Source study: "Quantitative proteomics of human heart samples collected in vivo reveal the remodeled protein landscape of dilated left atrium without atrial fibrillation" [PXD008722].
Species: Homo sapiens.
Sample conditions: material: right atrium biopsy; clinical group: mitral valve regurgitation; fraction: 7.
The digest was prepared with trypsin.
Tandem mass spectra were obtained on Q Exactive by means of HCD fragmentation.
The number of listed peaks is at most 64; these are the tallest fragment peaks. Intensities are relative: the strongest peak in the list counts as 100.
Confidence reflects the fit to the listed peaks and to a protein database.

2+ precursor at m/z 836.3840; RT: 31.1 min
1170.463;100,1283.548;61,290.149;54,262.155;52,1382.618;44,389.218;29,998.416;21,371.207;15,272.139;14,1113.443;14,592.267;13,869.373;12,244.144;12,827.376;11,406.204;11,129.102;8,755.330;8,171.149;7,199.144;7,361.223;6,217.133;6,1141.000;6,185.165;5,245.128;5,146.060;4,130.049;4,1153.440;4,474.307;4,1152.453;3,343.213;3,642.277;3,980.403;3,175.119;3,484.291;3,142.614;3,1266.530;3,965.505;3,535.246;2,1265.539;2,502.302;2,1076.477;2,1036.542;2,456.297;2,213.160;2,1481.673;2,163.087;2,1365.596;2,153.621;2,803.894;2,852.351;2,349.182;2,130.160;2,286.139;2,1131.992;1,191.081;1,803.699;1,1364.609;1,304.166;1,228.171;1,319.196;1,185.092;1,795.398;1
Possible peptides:
1. W(+3.99)VVIGDENYGEGSSR	0.90
Modified residues: oxidation to kynurenine on W1
Theoretical neutral mass: 1670.7536 Da
Error: -0.1 ppm
Explained intensity: 79%
Cleavages seen: 13 of 14
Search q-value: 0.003
Source protein: Aconitate hydratase, mitochondrial (ACO2, Q99798)
Protein positions: 657-671
Peak assignments: 1170.463 [y11+]; 1283.548 [y12+]; 290.149 [b2+]; 1382.618 [y13+]; 389.218 [b3+]; 998.416 [y9+]; 371.207 [b3-H2O+]; 272.139 [b2-H2O+]; 1113.443 [y10+]; 592.267 [y6+]; 869.373 [y8+]; 827.376 [precursor-H2O++]; 406.204 [y4+]; 755.330 [y7+]; 171.149 [VV-CO internal]; 199.144 [VV internal]; 361.223 [a3+]; 185.165 [VI-CO internal]; 1153.440 [y11-NH3+]; 474.307 [a4+]; 1152.453 [y11-H2O+]; 642.277 [y12++]; 980.403 [y9-H2O+]; 175.119 [y1+]; 484.291 [b4-H2O+]; 1266.530 [y12-NH3+]; 535.246 [y5+]; 1265.539 [y12-H2O+]; 502.302 [b4+]; 213.160 [VI internal]; 1481.673 [y14+]; 163.087 [a1+]; 1365.596 [y13-NH3+]; 852.351 [y8-NH3+]; 349.182 [y3+]; 286.139 [IGD internal]; 1364.609 [y13-H2O+]